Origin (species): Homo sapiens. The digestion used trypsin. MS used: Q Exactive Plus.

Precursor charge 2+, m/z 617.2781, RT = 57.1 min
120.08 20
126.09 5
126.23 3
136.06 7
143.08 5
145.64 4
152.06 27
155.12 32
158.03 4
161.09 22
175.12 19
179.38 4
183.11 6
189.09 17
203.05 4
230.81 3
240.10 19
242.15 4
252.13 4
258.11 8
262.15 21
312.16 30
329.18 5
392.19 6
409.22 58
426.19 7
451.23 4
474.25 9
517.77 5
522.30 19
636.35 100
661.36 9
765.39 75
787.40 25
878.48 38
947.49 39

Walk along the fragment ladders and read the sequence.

The neutral mass is 1232.542 Da for the 2+ precursor at m/z 617.2781.

Reading the y ions from the C-terminus, with water plus a proton (19.018) as the start:
y1 175.12: +156.10 = R
y2 262.15: +87.03 = S
y3 409.22: +147.07 = F
y4 522.30: +113.08 = L/I
y5 636.35: +114.05 = N
y6 765.39: +129.04 = E
y7 878.48: +113.09 = L/I
Between the last y ion and the whole peptide (MH+): 355.07 = a gap, left open

So far the sequence reads <355.07>LENLFSR, with masses in place of the unread parts. I and L are not distinguished.

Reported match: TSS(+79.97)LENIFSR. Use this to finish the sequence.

355.07 = TSS(+79.97) (calculated 355.078)
Calculated mass 1232.544 Da; observed 1232.542 Da.

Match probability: 99%
Fragment ions: 175.12 -> y1; 262.15 -> y2; 409.22 -> y3; 522.30 -> y4; 636.35 -> y5; 765.39 -> y6; 878.48 -> y7; 189.09 -> b2; 392.19 -> y3-NH3; 947.49 -> y8-H3PO4; 474.25 -> y8-H3PO4++; 517.77 -> y9-H3PO4++; 258.11 -> b3-H3PO4; 161.09 -> a2; 120.08 -> immonium F